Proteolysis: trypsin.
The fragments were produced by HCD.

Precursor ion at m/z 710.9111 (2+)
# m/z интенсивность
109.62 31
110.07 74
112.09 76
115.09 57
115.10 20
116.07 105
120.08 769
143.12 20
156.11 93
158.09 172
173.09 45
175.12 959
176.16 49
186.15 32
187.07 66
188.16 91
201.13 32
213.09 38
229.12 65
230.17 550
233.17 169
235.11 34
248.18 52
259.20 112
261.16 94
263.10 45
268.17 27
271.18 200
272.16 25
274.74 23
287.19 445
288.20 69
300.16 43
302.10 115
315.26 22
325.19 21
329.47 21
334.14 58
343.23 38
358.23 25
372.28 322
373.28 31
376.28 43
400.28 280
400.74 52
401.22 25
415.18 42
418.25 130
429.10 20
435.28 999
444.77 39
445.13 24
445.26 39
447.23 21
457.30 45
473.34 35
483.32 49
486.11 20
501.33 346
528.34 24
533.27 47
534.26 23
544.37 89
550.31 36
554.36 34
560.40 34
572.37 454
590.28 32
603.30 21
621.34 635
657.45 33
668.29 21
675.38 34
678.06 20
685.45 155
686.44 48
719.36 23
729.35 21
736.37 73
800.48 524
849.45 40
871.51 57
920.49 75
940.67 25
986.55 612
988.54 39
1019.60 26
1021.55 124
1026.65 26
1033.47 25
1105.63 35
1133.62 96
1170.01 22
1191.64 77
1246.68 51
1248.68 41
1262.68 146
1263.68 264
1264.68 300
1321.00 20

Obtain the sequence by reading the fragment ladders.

The precursor sits at m/z 710.9111 with charge 2+, so the neutral mass is 1419.808 Da.

y ions read from the C-terminal end; the starting point is water plus a proton (19.018):
y1 175.12: +156.10 = R
y2 288.20: +113.08 = L/I
y3 435.28: +147.08 = F
y4 550.31: +115.03 = D
y5 621.34: +71.03 = A
y6 736.37: +115.03 = D
y7 849.45: +113.08 = L/I
y8 920.49: +71.04 = A
y9 1021.55: +101.06 = T
Whole peptide (MH+) minus the last y ion: 399.26 = a gap that could be A + V, or G + L/I, after taking off the terminal +229.16

Reading the b ions from the N-terminus, with a proton (1.007) as the start:
b1 287.19: +286.18 = G with the terminal +229.16
b2 400.28: +113.09 = L/I
b3 501.33: +101.05 = T
b4 572.37: +71.04 = A
b5 685.45: +113.08 = L/I
b6 800.48: +115.03 = D
b7 871.51: +71.03 = A
b8 986.55: +115.04 = D
b9 1133.62: +147.07 = F
Taking water and the last b ion from MH+ leaves 269.18 = a gap that could be L/I + R

The matched peptide reads [TMT6plex]-GITALDADFLR and has a calculated mass of 1419.792 Da. These steps cannot tell L from I.

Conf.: 99%
Fragment ions: 175.12 y1, 288.20 y2, 435.28 y3, 550.31 y4, 621.34 y5, 736.37 y6, 849.45 y7, 920.49 y8, 1021.55 y9, 287.19 b1, 400.28 b2, 501.33 b3, 572.37 b4, 685.45 b5, 800.48 b6, 871.51 b7, 986.55 b8, 1133.62 b9, 1246.68 b10, 158.09 y1-NH3, 271.18 y2-NH3, 418.25 y3-NH3, 533.27 y4-NH3, 483.32 b3-H2O, 554.36 b4-H2O, 259.20 a1, 372.28 a2, 473.34 a3, 544.37 a4, 657.45 a5, 173.09 int. TA, 187.07 int. DA, 201.13 int. LD-CO, 229.12 int. LD, 233.17 int. FL-CO, 235.11 int. DF-CO, 261.16 int. FL, 263.10 int. DF, 300.16 int. ALD, 302.10 int. DAD, 334.14 int. ADF, 447.23 int. ADFL, 112.09 imm. R-NH3, 120.08 imm. F, 230.17 tag ion